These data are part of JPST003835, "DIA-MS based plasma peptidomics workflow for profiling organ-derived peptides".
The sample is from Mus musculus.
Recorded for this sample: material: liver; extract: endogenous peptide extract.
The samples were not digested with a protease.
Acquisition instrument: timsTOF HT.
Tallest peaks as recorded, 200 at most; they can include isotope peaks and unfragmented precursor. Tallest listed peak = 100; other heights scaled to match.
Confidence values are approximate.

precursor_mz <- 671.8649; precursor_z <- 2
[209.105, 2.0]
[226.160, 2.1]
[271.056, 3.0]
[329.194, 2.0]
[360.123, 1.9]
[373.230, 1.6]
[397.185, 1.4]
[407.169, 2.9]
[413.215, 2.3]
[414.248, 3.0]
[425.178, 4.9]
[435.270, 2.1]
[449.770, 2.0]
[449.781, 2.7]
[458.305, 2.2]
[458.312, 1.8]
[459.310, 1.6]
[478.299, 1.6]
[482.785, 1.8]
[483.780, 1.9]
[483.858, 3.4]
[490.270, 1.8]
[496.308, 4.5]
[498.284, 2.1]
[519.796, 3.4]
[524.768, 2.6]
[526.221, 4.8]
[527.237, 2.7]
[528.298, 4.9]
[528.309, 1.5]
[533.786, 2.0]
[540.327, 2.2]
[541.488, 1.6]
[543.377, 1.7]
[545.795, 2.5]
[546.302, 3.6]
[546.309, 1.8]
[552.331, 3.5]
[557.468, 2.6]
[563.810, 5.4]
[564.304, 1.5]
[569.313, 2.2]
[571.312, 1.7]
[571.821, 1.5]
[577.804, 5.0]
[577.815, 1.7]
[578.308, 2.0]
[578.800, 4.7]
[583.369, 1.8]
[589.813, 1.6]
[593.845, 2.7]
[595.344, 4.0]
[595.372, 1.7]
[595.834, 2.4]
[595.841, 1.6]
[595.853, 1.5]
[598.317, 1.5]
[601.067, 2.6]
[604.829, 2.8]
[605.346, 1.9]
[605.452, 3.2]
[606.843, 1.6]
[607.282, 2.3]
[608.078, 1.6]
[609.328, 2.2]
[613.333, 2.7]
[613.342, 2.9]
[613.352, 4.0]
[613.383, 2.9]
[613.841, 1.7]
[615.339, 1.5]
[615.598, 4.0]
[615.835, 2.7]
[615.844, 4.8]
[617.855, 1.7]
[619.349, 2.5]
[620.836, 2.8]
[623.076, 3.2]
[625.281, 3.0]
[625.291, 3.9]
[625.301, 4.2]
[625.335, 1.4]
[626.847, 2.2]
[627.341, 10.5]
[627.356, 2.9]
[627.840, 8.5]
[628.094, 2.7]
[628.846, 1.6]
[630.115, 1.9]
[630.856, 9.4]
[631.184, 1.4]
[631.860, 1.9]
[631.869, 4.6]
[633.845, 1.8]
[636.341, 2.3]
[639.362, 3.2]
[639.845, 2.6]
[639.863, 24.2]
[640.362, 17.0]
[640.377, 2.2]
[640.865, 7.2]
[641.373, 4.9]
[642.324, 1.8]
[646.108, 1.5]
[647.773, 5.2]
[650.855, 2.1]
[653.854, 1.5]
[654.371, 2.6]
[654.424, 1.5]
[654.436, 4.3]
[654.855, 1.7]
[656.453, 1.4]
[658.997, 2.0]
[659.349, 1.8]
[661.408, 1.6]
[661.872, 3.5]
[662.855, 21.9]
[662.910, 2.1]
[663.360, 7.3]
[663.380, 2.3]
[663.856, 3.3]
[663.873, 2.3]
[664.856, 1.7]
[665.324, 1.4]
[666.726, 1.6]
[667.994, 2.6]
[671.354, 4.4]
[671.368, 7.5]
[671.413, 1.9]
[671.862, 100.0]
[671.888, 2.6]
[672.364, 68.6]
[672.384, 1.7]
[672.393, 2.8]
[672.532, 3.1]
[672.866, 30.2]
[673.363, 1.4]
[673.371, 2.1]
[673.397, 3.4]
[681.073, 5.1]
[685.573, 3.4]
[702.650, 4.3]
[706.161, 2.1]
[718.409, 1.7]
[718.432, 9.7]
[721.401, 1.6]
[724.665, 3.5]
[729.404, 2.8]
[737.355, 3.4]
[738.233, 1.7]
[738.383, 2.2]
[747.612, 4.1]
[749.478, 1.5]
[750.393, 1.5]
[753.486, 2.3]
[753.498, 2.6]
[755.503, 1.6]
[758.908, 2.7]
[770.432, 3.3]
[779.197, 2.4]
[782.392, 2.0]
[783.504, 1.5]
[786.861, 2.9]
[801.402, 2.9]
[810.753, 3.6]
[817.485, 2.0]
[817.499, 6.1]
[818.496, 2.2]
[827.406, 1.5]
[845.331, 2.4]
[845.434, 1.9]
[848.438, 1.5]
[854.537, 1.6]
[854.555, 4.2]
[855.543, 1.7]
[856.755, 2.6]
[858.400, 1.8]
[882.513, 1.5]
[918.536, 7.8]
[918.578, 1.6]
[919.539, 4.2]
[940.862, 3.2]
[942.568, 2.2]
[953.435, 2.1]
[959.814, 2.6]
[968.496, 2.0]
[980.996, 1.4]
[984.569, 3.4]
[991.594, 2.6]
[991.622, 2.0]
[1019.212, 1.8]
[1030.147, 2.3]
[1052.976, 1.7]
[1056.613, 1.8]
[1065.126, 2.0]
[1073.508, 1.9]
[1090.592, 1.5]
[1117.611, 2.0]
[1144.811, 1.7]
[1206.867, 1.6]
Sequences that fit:
- (ac)-ASSHTVLM(ox)RLVA | near certain, 99%
Chemical formula: C57H99N17O18S | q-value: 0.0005
Assignments:
397.19: a4
407.17: b4-18
425.18: b4
458.31: y4
496.31: y9-64(2+)
519.80: y9-17(2+)
526.22: b5
528.30: y9(2+)
571.82: y10(2+)
577.80: b10(2+)
578.31: b10(2+) M+1
605.35: y5
607.28: b6-18
615.34: y11(2+)
625.29: b6
627.34: b11(2+)
627.84: b11(2+) M+1
639.86: parent-64(2+)
640.36: parent-64(2+) M+1
640.87: parent-64(2+) M+2
641.37: parent-64(2+) M+3
662.86: parent-18(2+)
663.36: parent-18(2+) M+1
663.86: parent-18(2+) M+2
671.86: parent(2+)
672.36: parent(2+) M+1
718.43: y6
738.38: b7
753.50: y7-64
817.50: y7
818.50: y7 M+1
918.54: y8
919.54: y8 M+1